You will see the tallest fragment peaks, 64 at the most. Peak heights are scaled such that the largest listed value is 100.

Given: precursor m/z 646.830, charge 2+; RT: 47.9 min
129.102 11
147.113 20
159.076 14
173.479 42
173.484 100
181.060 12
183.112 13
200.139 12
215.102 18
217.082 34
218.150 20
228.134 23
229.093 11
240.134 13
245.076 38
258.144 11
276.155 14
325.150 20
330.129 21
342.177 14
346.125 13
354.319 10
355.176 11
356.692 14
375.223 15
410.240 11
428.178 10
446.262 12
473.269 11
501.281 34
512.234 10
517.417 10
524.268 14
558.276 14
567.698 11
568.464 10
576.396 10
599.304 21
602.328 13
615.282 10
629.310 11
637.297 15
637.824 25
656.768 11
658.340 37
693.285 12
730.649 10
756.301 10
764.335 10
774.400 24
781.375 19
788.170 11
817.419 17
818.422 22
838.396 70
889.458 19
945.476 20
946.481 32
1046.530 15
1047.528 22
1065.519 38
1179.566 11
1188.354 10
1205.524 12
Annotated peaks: 147.113 = y1 +K | 276.155 = y2 +E | 446.262 = y4 +GL | 781.375 = y7 +TSM(+15.99) | 838.396 = y8 +G | 1065.519 = y11 +GGL | 1179.566 = y12 +N | 228.134 = b2 +LN | 342.177 = b4 +GG | 129.102 = y1-H2O | 258.144 = y2-H2O | 774.400 = y8-CH4SO | 325.150 = b4-NH3 | 200.139 = a2 | 637.824 = precursor-H2O(2+) | 229.093 = NGG internal
Putative peptide: LNGGLGTSM(+15.99)GLEK (confidence 99%)
Formula: C53H93N15O20S
Intensity explained: 28%
Taxon: Chlamydomonas reinhardtii
Precursor neutral mass: 1291.645 Da
Order not fixed by the main ion series: T7-M9, G10-L11
Looks chimeric with: DETGASQTPWAK (2+), giving 218.150 = y2 | 245.076 = b2 | 346.125 = b3 | 501.281 = y4 | 602.328 = y5 | 817.419 = y7 | 945.476 = y9 | 1046.530 = y10

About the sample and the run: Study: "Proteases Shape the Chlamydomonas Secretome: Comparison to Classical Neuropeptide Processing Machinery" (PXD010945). Sample organism: Chlamydomonas reinhardtii. Sample details: material: soluble secretome of mating gametes; extract: SDS-PAGE gel slice, tryptic digest. The proteins underwent trypsin digestion. The instrument in this experiment was Orbitrap Fusion; ions were fragmented by HCD.